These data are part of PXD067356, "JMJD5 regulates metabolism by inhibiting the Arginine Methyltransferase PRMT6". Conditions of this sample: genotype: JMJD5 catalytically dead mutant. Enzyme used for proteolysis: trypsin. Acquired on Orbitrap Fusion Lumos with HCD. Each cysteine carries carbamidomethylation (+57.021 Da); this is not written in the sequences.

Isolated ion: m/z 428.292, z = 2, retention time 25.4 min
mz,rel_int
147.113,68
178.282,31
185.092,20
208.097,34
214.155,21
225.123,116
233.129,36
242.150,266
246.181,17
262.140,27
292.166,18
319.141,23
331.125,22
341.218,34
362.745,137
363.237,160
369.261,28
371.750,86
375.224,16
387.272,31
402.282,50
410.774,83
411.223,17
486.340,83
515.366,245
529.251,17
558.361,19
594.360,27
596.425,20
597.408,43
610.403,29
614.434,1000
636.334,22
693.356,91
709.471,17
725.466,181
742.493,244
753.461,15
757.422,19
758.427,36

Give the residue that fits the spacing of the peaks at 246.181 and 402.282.
Spacing 156.101 -> arginine (R), residue mass 156.101.

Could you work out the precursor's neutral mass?
854.569 Da, which is the difference m/z − 1.00728 multiplied by 2.

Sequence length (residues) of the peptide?
Number of residues: 7.

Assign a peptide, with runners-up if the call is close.
LQVLRVK (0.99)

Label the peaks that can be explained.
147.113 = y1, 214.155 = a2, 225.123 = b2-17, 242.150 = b2, 246.181 = y2, 341.218 = b3, 363.237 = y6-17^2, 369.261 = int. VLR, 371.750 = y6^2, 402.282 = y3, 515.366 = y4, 597.408 = y5-17, 610.403 = b5, 614.434 = y5, 709.471 = b6, 725.466 = y6-17, 742.493 = y6

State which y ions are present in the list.
y1, y2, y3, y4, y5 and y6.

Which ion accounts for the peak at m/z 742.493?
m/z 742.493 is y6: the last 6 residues (QVLRVK), charge 1+.